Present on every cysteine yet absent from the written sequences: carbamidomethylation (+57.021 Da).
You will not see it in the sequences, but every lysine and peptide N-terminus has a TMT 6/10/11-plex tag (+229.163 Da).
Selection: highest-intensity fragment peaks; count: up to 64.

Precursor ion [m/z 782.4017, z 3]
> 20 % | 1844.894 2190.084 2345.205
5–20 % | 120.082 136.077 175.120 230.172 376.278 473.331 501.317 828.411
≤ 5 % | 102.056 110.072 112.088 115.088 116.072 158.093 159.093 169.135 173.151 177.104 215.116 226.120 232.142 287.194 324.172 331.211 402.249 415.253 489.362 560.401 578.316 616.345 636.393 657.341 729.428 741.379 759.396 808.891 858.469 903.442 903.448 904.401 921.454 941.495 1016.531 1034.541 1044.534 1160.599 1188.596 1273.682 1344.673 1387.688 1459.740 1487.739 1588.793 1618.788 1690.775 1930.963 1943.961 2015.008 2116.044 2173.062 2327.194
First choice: unidentified

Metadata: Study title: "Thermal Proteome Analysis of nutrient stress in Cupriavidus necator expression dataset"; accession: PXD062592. Sample species: Cupriavidus necator H16. Sample conditions: strain: H16; material: cells. Peptides were generated by digestion with trypsin. Run on Q Exactive. Processing: isotope clusters collapsed and converted to charge 1; other peaks left as measured.